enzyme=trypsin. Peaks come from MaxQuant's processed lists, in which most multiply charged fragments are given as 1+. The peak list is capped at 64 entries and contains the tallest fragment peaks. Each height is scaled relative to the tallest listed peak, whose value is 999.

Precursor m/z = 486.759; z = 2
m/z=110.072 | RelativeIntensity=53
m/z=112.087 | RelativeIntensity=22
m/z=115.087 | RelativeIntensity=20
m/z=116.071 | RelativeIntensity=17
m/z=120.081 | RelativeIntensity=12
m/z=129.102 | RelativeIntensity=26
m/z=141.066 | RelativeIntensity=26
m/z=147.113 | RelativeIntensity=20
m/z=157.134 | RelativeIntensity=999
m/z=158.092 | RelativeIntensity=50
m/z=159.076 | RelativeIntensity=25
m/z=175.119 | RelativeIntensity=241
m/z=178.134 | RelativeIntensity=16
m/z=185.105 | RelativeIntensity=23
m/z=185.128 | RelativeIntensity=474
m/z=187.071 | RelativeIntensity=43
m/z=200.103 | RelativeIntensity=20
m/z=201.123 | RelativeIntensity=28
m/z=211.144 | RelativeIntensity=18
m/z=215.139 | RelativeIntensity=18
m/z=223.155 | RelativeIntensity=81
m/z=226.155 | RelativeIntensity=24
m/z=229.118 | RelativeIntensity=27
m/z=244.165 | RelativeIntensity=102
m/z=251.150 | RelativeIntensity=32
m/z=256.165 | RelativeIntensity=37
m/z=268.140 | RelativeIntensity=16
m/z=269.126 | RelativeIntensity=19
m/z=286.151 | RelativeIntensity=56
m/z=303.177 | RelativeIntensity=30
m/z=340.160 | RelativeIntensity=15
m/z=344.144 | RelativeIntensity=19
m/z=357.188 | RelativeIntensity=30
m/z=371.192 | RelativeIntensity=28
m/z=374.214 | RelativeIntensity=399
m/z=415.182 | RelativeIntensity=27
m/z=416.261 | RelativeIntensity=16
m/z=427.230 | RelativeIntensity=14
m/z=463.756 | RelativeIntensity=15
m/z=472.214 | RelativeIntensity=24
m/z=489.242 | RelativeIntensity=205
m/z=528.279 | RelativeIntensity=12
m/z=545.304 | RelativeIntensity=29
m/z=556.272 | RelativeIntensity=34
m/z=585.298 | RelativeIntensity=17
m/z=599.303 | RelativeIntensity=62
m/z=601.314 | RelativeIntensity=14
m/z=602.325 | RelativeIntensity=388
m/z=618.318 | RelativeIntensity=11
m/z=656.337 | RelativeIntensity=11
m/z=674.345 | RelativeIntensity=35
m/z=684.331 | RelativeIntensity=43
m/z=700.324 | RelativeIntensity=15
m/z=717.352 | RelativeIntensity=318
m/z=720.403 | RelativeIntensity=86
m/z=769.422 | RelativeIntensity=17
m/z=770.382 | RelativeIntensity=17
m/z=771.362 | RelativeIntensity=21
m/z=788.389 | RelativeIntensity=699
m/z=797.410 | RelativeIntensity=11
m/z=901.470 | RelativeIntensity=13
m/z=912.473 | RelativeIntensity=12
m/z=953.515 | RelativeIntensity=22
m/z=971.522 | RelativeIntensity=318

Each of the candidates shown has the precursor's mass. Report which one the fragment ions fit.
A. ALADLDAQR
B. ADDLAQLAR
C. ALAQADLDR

Chosen: A (ALADLDAQR). Matches among the b and y ions: 12 for A, 4 for B and 6 for C.

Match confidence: 99%
Peaks accounted for: 112.09 is Imm-R-NH3; 157.13 is a(2); 158.09 is y(1)-NH3; 159.08 is int. AD-CO; 175.12 is y(1); 185.13 is b(2); 187.07 is int. AD; 200.10 is int. AQ; 201.12 is int. DL-CO; 229.12 is int. DL; 256.17 is b(3); 286.15 is y(2)-NH3; 303.18 is y(2); 344.14 is int. DLD; 357.19 is y(3)-NH3; 371.19 is b(4); 374.21 is y(3); 415.18 is int. ADLD; 472.21 is y(4)-NH3; 489.24 is y(4); 585.30 is y(5)-NH3; 599.30 is b(6); 602.33 is y(5); 700.32 is y(6)-NH3; 717.35 is y(6); 770.38 is y(7)-H2O; 771.36 is y(7)-NH3; 788.39 is y(7); 901.47 is y(8)